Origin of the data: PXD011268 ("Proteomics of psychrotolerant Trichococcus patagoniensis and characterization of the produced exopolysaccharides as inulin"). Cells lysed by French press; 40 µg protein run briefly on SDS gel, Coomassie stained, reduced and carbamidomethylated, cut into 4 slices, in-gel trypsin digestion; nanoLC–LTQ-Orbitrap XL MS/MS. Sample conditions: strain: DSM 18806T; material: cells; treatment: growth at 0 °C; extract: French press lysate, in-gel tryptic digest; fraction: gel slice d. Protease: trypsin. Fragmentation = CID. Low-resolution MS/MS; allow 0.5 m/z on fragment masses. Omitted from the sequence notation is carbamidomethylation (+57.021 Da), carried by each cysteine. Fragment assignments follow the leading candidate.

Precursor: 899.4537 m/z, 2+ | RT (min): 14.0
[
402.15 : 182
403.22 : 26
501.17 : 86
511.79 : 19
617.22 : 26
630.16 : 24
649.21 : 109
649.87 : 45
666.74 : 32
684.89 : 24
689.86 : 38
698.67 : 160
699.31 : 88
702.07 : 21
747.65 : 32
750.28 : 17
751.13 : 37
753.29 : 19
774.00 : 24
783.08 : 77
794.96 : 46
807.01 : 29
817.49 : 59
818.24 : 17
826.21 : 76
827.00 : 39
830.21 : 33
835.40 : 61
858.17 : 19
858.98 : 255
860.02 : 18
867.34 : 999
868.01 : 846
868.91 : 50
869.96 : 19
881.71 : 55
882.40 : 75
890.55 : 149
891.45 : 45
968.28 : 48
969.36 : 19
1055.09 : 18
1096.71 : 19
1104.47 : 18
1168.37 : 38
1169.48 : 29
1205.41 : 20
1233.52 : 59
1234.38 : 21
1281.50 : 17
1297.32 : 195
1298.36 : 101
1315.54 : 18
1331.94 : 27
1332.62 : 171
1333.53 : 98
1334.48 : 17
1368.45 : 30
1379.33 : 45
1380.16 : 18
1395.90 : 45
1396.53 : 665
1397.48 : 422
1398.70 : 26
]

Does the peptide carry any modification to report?
Yes, namely oxidation on M4.

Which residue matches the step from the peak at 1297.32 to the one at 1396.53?
Gap of 99.21 observed, consistent with residue mass 99.07 for valine (V).

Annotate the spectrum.
402.15 -> y4, 403.22 -> y4 M+1, 501.17 -> y5, 630.16 -> y6, 649.21 -> b11++, 698.67 -> b12++, 702.07 -> b6, 807.01 -> y14++, 890.55 -> p-H2O++, 968.28 -> b8, 969.36 -> b8 M+1, 1168.37 -> b10, 1169.48 -> b10 M+1, 1297.32 -> b11, 1298.36 -> b11 M+1, 1396.53 -> b12, 1397.48 -> b12 M+1

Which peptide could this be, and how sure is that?
NANM[Oxidation]VRHESLEVPASK
Probability correct: 99%
Close rivals: -

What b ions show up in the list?
b6, b8, b10, b11 and b12.